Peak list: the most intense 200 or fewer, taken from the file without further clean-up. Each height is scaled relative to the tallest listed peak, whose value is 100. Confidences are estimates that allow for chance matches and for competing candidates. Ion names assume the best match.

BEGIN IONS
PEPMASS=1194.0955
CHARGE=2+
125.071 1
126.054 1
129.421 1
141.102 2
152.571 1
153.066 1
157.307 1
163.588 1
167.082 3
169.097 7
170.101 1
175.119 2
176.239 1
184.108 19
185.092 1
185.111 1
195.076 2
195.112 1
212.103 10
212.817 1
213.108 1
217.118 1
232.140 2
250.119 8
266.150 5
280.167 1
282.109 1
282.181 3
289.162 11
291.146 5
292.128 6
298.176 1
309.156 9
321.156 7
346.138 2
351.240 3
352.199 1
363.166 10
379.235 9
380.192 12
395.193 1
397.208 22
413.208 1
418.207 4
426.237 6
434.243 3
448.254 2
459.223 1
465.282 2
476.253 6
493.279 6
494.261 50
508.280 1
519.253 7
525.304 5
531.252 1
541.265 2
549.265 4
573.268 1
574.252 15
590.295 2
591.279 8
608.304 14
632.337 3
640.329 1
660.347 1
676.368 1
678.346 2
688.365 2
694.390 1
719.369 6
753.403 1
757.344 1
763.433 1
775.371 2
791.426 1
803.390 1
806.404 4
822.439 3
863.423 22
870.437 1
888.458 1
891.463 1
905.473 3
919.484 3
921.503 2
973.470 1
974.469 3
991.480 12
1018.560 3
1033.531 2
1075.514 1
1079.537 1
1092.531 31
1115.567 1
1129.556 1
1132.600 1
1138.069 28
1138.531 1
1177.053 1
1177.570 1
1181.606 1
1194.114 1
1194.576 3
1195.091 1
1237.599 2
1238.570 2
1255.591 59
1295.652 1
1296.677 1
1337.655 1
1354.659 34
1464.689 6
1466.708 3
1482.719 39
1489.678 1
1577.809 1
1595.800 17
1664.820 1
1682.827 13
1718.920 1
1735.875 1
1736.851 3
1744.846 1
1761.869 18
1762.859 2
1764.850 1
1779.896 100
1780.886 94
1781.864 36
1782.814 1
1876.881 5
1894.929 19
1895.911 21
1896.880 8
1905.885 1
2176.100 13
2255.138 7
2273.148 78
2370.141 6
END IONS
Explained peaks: 141.102: int(PA-CO) | 167.082: int(PS-H2O) | 169.097: int(PA) | 170.101: int(PA) M+1 | 175.119: y1 | 184.108: a2 | 185.092: int(PS) | 185.111: a2 M+1 | 195.076: b2-NH3 | 195.112: int(PP) | 212.103: b2 | 213.108: b2 M+1 | 232.140: y2 | 266.150: int(PPA) | 280.167: int(PSL-H2O) | 282.181: int(PAL) | 289.162: y3 | 291.146: b3-H2O | 292.128: b3-NH3 | 298.176: int(PSL) | 309.156: b3 | 352.199: a4 | 363.166: b4-NH3 | 379.235: int(PPAL) | 380.192: b4 | 397.208: int(PALD) | 418.207: y4 | 426.237: int(PSLQ) | 465.282: a5 | 476.253: b5-NH3 | 493.279: b5 | 494.261: int(PPALD) | 519.253: y5 | 525.304: int(PSLQV) | 590.295: b6-H2O | 591.279: b6-NH3 | 608.304: b6 | 632.337: y6 | 688.365: int(PSLQVY) | 719.369: y7 | 806.404: y8 | 863.423: y9 | 905.473: b9 | 973.470: y10-H2O | 991.480: y10 | 1033.531: b10 | 1079.537: y21-H2O(2+) | 1092.531: y11 | 1115.567: b11-NH3 | 1132.600: b11 | 1238.570: y12-NH3 | 1255.591: y12 | 1354.659: y13 | 1482.719: y14 | 1595.800: y15 | 1664.820: y16-H2O | 1682.827: y16 | 1761.869: y17-H2O | 1762.859: y17-H2O M+1 | 1779.896: y17 | 1780.886: y17 M+1 | 1894.929: y18 | 2176.100: y21 | 2255.138: y22-H2O | 2273.148: y22
Putative IDs: {"NPPALDPSLQVYTQGSSLTEGGR": "near certain, 99%"}
Calculated mass: 2386.1765 Da; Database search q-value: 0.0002; Organism: Trichoplusia ni; Order not fixed by the main ion series: none

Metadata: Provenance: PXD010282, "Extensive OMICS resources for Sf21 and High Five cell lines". Organisms in this study: Spodoptera frugiperda and Trichoplusia ni. Recorded for this sample: strain: High Five; material: cells; extract: tryptic peptides, high pH reversed-phase prefractionated; method: MaxQuant Andromeda peak list, HCD FTMS. The proteins were cleaved with trypsin. Where isotope peaks gave a fragment's charge, it was converted to its singly charged m/z.